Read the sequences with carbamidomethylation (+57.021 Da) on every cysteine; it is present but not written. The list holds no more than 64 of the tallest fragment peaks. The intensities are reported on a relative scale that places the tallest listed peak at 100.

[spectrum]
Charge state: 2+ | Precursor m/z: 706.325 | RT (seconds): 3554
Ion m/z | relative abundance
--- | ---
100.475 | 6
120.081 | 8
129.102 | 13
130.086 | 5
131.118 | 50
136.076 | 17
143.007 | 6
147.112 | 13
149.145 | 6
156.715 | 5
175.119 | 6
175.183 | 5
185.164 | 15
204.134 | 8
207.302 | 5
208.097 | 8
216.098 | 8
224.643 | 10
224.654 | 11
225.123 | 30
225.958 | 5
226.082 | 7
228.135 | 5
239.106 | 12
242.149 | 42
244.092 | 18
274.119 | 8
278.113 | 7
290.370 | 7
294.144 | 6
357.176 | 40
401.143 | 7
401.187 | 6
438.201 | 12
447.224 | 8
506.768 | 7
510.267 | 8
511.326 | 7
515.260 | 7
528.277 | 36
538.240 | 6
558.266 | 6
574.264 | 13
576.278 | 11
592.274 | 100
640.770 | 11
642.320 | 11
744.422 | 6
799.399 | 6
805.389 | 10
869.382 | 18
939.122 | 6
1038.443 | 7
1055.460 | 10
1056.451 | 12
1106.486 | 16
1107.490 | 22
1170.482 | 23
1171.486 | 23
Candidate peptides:
1) LQDWYNPGSM[+15.9949]GK | fairly confident
Chemical formula: C62H90N16O20S; Calculated monoisotopic mass: 1410.6238 Da; Share of listed intensity explained: 59%; Bond coverage: 7 of 11; Protein: Photosystem I chlorophyll a/b-binding protein 3-1, chloroplastic (LHCA3, Q9SY97); Neutral mass: 1410.635 Da; Order not shown by the fragments: L1-Q2, Y5-N6, P7-G8, S9-M10
Ions assigned: 147.112 -> y1, 204.134 -> y2, 438.201 -> y4, 592.274 -> y6, 869.382 -> y8, 1055.460 -> y9, 1170.482 -> y10, 242.149 -> b2, 357.176 -> b3, 129.102 -> y1-H2O, 130.086 -> y1-NH3, 528.277 -> y6-CH4SO, 574.264 -> y6-H2O, 642.320 -> y7-CH4SO, 1106.486 -> y10-CH4SO, 640.770 -> y11-H2O++, 225.123 -> b2-NH3, 216.098 -> QD-CO internal, 244.092 -> QD internal, 278.113 -> YN internal, 136.076 -> imm(Y), 1171.486 -> y10 iso1

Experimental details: Sample details: organism: Arabidopsis thaliana; strain: Col-0; material: purified chloroplasts from rosette leaves; time: about 9 weeks after sowing; medium: potting mix, short day (10 h light); extract: PreOmics iST lysis, S-trap tryptic digest. Proteins were digested with trypsin. Precursors were fragmented using HCD; instrument: Q Exactive HF.